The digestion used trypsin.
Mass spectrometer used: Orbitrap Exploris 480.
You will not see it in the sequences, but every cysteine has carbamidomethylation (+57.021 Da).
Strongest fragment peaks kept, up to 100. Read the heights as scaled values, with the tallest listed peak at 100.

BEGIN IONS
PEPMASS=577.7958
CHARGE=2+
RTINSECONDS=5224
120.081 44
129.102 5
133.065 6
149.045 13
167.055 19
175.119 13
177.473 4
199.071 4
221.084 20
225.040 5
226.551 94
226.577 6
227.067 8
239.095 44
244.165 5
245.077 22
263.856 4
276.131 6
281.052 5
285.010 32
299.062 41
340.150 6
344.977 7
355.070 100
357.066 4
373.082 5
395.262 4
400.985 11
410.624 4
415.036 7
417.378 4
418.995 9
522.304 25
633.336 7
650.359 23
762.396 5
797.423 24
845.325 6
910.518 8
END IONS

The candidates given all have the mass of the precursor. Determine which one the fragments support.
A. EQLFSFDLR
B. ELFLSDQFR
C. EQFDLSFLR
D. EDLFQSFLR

D = EDLFQSFLR. Matched b and y ions per candidate: 1 for A, 1 for B, 2 for C and 6 for D.

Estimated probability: 0.99
Fragment matches: 175.119 (y1) | 522.304 (y4) | 650.359 (y5) | 797.423 (y6) | 910.518 (y7) | 245.077 (b2) | 633.336 (y5-NH3) | 227.067 (b2-H2O) | 340.150 (b3-H2O) | 120.081 (imm(F))